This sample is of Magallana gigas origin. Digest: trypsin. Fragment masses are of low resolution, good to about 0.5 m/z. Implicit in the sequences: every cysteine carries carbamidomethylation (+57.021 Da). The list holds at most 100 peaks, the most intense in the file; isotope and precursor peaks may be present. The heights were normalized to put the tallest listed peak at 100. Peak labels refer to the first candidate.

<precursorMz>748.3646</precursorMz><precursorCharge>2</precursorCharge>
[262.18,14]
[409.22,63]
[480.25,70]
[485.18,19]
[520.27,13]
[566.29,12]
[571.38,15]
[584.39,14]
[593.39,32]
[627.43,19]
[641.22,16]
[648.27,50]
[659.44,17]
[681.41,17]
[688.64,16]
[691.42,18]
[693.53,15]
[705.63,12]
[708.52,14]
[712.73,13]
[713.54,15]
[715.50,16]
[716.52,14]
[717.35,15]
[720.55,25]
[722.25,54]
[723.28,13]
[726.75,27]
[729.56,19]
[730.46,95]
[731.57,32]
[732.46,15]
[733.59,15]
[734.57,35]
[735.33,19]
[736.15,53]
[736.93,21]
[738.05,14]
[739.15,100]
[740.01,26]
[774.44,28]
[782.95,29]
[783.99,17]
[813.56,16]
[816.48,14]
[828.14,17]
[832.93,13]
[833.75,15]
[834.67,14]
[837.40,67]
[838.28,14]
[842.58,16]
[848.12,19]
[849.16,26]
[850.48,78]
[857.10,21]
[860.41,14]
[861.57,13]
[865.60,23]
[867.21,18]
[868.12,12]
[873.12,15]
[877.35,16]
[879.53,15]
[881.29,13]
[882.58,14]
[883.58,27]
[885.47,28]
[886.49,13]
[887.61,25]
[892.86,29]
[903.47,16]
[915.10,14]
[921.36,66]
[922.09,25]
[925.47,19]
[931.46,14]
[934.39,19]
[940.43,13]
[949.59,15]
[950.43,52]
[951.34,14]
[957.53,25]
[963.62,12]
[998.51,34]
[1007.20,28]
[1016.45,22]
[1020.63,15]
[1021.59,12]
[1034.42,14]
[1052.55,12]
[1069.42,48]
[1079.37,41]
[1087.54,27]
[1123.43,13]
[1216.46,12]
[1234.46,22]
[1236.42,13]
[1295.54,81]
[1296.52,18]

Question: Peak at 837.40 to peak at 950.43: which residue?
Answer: Here the gap is 113.03, a match for leucine or isoleucine (L/I) with its residue mass of 113.08.

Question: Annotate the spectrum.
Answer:
- 739.15: precursor-H2O++
- 1295.54: y11+
- 480.25: y4+
- 837.40: y7+
- 409.22: y3+
- 722.25: y6+
- 950.43: y8+
- 648.27: y11++
- 1069.42: b10-H2O+
- 1079.37: y9+
- 998.51: b9-H2O+
- 593.39: y5+
- 774.44: b7+
- 885.47: b8-H2O+
- 1087.54: b10+
- 1016.45: b9+
- 1234.46: b11+
- 1296.52: y11+ isotope
- 659.44: b6+
- 641.22: b6-H2O+
- 903.47: b8+
- 262.18: y2+
- 951.34: y8+ isotope
- 838.28: y7+ isotope
- 886.49: b8-H2O+ isotope
- 723.28: y6+ isotope

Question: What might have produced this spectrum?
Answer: TVSEELDELAFSR
ID confidence: high
Alternatives: none

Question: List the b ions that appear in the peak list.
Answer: b6, b7, b8, b9, b10 and b11.

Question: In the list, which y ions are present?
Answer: y2, y3, y4, y5, y6, y7, y8, y9 and y11.

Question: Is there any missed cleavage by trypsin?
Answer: No site was missed.

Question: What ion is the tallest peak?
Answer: m/z 739.15 represents precursor-H2O++, namely the whole peptide after loss of water.